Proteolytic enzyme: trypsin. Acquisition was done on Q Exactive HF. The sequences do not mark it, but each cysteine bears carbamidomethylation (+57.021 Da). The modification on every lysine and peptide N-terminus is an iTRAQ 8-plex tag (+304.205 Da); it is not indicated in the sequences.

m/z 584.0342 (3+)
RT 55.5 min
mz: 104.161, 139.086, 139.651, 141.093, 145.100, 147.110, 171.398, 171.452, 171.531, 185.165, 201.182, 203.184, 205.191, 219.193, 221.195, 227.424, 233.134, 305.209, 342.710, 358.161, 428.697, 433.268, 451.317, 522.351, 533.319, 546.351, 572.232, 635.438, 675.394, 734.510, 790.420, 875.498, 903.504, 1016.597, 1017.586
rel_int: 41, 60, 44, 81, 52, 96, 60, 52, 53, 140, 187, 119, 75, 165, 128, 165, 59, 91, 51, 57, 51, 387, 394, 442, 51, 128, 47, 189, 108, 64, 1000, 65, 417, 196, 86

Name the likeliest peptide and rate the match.
#1 QLEDILVLAK | near certain

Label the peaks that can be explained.
305.21: whole tag; 358.16: LED internal; 433.27: b1; 451.32: y1; 522.35: y2; 546.35: b2; 635.44: y3; 675.39: b3; 734.51: y4; 790.42: b4; 903.50: b5; 1016.60: b6

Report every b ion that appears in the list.
b1, b2, b3, b4, b5 and b6.

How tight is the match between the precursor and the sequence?
The calculated m/z is 584.0360, so the error is -3.1 ppm.

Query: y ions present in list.
y1, y2, y3 and y4.

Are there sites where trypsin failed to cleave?
No, none.